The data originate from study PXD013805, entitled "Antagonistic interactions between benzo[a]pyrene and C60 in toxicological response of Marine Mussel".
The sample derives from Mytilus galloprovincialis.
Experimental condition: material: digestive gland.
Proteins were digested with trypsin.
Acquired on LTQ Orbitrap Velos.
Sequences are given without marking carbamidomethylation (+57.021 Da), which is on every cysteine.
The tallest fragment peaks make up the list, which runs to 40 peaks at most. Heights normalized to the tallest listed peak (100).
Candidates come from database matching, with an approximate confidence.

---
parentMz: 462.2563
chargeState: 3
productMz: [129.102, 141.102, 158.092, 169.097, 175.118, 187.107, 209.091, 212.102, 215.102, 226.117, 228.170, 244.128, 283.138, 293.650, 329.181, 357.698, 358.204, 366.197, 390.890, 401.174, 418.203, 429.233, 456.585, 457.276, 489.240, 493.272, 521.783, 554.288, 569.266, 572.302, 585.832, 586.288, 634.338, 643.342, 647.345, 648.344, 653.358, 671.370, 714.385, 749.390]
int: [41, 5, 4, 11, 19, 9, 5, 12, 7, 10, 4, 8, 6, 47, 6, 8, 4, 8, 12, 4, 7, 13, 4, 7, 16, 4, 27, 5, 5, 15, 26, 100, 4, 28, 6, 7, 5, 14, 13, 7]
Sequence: VDKGTAVKPANER (prob. 99%)
Modified residues: none | Formula: C58H101N19O20 | Calculated mass: 1383.7470 Da | Mass error: +0.0 ppm | Share of listed intensity explained: 80% | Bonds covered: 10 of 12 | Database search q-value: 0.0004 | Observed mass: 1383.747 Da | Order taken from the database: T5-A6, N11-E12
Assignments: 586.288 [y5], 293.650 [y5^2], 643.342 [y12^2], 521.783 [y10^2], 585.832 [y11^2], 175.118 [y1], 489.240 [y4], 572.302 [b6], 671.370 [b7], 714.385 [y6], 429.233 [y12^3], 390.890 [y11^3], 169.097 [int(PA)], 187.107 [a2], 244.128 [int(DK)], 357.698 [y6^2], 418.203 [y3], 215.102 [b2], 283.138 [int(PAN)], 329.181 [int(GTAV)], 569.266 [y5-NH3], 141.102 [int(PA-CO)], 554.288 [b6-H2O], 653.358 [b7-H2O], 158.092 [y1-NH3], 228.170 [int(VK)], 401.174 [y3-NH3], 493.272 [y9^2], 634.338 [y12-H2O^2]